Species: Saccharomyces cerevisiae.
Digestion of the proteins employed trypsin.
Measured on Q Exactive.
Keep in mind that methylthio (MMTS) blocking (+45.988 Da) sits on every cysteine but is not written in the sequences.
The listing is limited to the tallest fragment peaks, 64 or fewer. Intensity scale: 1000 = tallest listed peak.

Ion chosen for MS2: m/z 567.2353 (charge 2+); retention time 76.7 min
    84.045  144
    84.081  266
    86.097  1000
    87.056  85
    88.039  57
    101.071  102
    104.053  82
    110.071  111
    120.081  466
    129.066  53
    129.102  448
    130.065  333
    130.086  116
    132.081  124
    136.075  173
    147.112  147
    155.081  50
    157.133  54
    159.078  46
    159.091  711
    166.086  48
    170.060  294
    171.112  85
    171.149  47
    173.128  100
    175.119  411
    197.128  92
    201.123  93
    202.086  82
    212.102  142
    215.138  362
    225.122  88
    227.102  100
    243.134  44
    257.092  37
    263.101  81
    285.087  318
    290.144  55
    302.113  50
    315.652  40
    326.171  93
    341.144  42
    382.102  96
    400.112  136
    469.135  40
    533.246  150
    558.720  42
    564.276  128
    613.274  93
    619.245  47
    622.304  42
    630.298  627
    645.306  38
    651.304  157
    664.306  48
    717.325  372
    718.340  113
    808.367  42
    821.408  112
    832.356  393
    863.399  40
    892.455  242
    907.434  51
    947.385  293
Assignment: WDDSPGWDR
P(correct): 99%
Formula: C50H64N14O17 | Mass error: -1.2 ppm | Bonds covered: 7 of 8 | Protein: Essential for maintenance of the cell wall protein 1 (EMW1, P42842) | Position in protein: 888-896 | Order taken from the database: G6-W7
Identified fragments:
    84.045  144 "n/a"
    84.081  266 "n/a"
    86.097  1000 "n/a"
    87.056  85 "n/a"
    88.039  57 "imm(D)"
    101.071  102 "n/a"
    104.053  82 "n/a"
    110.071  111 "n/a"
    120.081  466 "n/a"
    129.066  53 "n/a"
    129.102  448 "n/a"
    130.065  333 "n/a"
    130.086  116 "n/a"
    132.081  124 "n/a"
    136.075  173 "n/a"
    147.112  147 "n/a"
    155.081  50 "n/a"
    157.133  54 "n/a"
    159.078  46 "n/a"
    159.091  711 "imm(W)"
    166.086  48 "n/a"
    170.060  294 "n/a"
    171.112  85 "n/a"
    171.149  47 "n/a"
    173.128  100 "n/a"
    175.119  411 "y1+"
    197.128  92 "n/a"
    201.123  93 "n/a"
    202.086  82 "n/a"
    212.102  142 "n/a"
    215.138  362 "n/a"
    225.122  88 "n/a"
    227.102  100 "n/a"
    243.134  44 "n/a"
    257.092  37 "n/a"
    263.101  81 "n/a"
    285.087  318 "n/a"
    290.144  55 "y2+"
    302.113  50 "b2+"
    315.652  40 "y5++"
    326.171  93 "n/a"
    341.144  42 "n/a"
    382.102  96 "n/a"
    400.112  136 "n/a"
    469.135  40 "n/a"
    533.246  150 "y4+"
    558.720  42 "parent-NH3++"
    564.276  128 "n/a"
    613.274  93 "y5-NH3+"
    619.245  47 "n/a"
    622.304  42 "n/a"
    630.298  627 "y5+"
    645.306  38 "n/a"
    651.304  157 "n/a"
    664.306  48 "n/a"
    717.325  372 "y6+"
    718.340  113 "n/a"
    808.367  42 "n/a"
    821.408  112 "n/a"
    832.356  393 "y7+"
    863.399  40 "n/a"
    892.455  242 "n/a"
    907.434  51 "n/a"
    947.385  293 "y8+"